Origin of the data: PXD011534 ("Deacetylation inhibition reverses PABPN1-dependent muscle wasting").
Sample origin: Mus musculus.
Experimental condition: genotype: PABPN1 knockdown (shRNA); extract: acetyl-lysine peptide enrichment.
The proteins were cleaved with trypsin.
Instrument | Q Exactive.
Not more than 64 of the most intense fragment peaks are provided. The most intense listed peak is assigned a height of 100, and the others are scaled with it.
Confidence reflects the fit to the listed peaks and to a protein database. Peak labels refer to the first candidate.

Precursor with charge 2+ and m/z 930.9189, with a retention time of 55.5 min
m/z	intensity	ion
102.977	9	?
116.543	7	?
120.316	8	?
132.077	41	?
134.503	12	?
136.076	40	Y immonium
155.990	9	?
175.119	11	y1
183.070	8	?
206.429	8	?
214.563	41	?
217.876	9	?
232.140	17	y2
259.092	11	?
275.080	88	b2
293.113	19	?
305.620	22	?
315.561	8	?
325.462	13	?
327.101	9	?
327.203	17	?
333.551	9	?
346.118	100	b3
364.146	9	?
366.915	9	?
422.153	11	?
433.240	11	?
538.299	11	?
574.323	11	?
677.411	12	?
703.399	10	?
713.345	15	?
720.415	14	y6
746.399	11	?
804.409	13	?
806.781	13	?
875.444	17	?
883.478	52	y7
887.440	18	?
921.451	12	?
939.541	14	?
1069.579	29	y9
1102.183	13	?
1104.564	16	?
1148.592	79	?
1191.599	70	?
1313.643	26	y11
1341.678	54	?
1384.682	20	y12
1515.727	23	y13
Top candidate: NC(+57.02)AMADESVYGFK(+43.01)LGR
Match confidence: leaning
Alternative assignments: none
Neutral mass: 1859.823 Da